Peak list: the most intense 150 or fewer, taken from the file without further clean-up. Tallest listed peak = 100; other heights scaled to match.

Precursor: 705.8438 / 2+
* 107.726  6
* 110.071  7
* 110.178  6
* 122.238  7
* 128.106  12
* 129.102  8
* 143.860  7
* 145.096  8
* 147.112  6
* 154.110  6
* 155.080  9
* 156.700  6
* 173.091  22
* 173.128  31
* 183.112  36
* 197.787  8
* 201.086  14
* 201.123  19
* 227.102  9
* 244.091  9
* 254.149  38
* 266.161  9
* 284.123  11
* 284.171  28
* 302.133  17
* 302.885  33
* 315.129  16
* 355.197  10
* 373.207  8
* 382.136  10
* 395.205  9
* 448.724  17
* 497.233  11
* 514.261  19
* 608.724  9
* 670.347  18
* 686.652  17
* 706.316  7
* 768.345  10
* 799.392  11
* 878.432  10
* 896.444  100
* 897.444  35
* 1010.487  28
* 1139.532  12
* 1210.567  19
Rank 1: VTAENPEGVTEHK
Probability: 99%
Elemental formula: C59H95N17O23
Calculated monoisotopic mass: 1409.6787 Da
Explained intensity: 78%
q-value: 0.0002
Source protein: Titin (Ttn, A2ASS6)
Position in protein: 1918-1930
Species: Mus musculus
Measured neutral mass: 1409.673 Da
Order not shown by the fragments: V1-T2, G8-V9, T10-E11
Assigned peaks:
y1: 147.112
y2: 284.171
y4: 514.261
y6: 670.347
y7: 799.392
y8: 896.444
y8^2: 448.724
y9: 1010.487
y10: 1139.532
y11: 1210.567
b2: 201.123
y1-18: 129.102
y2-18: 266.161
y3-18: 395.205
y8-18: 878.432
b2-18: 183.112
b3-18: 254.149
b5-18: 497.233
a2: 173.128
internal-TA-28: 145.096
internal-TA-18: 155.080
internal-TA: 173.091
internal-AE: 201.086
internal-PE: 227.102
internal-EN: 244.091
internal-PEG: 284.123
internal-TAE: 302.133
internal-AEN: 315.129
Imm-H: 110.071
y8 13C: 897.444

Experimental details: Taxon: Mus musculus. Conditions of this sample: genotype: wild type; treatment: anti-MCCA antibody pull-down. Proteins were digested with trypsin. Instrument: Q Exactive (fragmentation by HCD).